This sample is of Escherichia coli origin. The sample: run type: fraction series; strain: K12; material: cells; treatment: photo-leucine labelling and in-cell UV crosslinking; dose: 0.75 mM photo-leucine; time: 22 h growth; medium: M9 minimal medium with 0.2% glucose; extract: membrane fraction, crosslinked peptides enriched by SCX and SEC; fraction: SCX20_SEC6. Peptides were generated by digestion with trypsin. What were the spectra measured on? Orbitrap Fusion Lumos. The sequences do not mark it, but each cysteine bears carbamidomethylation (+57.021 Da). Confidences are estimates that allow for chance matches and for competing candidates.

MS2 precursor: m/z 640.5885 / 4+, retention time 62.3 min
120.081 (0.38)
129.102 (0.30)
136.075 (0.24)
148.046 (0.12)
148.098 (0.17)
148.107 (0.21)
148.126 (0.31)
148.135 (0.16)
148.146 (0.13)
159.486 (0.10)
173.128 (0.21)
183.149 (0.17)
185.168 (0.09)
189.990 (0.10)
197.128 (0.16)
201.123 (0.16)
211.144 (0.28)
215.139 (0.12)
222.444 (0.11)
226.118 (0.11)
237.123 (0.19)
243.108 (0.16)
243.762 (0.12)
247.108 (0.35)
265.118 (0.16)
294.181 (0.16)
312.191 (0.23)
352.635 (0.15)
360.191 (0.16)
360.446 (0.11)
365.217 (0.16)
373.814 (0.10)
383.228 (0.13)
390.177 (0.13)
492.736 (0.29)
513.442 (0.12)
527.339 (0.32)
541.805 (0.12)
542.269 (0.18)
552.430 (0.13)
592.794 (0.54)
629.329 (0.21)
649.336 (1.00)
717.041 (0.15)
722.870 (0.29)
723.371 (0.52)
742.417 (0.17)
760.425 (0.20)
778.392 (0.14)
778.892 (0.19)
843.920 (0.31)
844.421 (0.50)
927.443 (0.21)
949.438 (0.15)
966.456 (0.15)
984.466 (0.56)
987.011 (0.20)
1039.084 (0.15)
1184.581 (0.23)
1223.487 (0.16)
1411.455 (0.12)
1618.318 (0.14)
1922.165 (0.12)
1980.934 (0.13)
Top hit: YTLPLTAINQFLTVGGEWRHDK - probable
Modifications: none | Source protein: Colicin I receptor (cirA, P17315) | Residues: 321-342 | Residues the ladder does not order: Y1-T2, L3-A7, N9-Q10, G16-K22
Assignments: 120.08 is F immonium; 129.10 is y1-H2O; 136.08 is Y immonium; 173.13 is int(TV-CO); 183.15 is int(LP-CO); 197.13 is int(TL-H2O); 201.12 is int(TV); 211.14 is int(LP); 215.14 is int(TL); 237.12 is a2; 243.11 is int(NQ); 247.11 is b2-H2O; 265.12 is b2; 294.18 is int(TLP-H2O); 312.19 is int(TLP); 360.19 is b3-H2O; 383.23 is int(PLTA); 390.18 is int(NQF); 492.74 is y8++; 542.27 is y9++; 592.79 is y10++; 649.34 is y11++; 722.87 is y12++; 723.37 is y5-H2O; 742.42 is b7-H2O; 760.43 is b7; 778.39 is y13-NH3++; 778.89 is y13-NH3++ M+1; 843.92 is y14++; 844.42 is y14++ M+1; 927.44 is y7; 966.46 is y8-H2O; 984.47 is y8; 1184.58 is y10